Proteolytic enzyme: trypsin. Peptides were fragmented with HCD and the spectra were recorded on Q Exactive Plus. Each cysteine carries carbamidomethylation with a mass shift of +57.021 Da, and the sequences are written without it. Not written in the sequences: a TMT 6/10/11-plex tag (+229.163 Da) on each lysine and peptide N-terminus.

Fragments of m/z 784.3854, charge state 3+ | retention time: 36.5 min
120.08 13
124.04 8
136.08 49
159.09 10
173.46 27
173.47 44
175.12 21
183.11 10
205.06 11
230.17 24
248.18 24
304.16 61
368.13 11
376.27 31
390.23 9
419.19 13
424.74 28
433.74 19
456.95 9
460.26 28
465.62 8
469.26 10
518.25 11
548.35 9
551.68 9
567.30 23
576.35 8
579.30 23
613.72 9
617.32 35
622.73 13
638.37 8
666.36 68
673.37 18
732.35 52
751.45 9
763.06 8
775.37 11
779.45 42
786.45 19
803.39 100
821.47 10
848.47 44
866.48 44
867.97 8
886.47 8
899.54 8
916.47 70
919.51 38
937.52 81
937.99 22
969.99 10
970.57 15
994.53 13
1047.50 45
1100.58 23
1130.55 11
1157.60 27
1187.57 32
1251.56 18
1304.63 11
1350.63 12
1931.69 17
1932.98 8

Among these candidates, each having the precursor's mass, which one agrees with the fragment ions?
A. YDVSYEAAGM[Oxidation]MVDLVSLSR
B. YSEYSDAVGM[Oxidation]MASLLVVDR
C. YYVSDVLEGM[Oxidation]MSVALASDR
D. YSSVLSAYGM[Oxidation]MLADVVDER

Answer: D
Matched b and y ions: 1 for A, 1 for B, 1 for C and 19 for D.

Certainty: firm
Annotated peaks: imm Y = 136.08, y1 = 175.12, internal-GM[Oxidation] = 205.06, whole tag = 230.17, y2 = 304.16, internal-YGM[Oxidation] = 368.13, y3 = 419.19, y4 = 518.25, b3 = 567.30, y5 = 617.32, a4 = 638.37, b4 = 666.36, y6 = 732.35, a5 = 751.45, b5 = 779.45, y7 = 803.39, b6-H2O = 848.47, b6 = 866.48, y8 = 916.47, b7-H2O = 919.51, b7 = 937.52, y9 = 1047.50, b8 = 1100.58, y10-CH4SO = 1130.55, b9 = 1157.60, y11-CH4SO = 1187.57, y11 = 1251.56, b10 = 1304.63, y12-CH4SO = 1350.63, b16 = 1932.98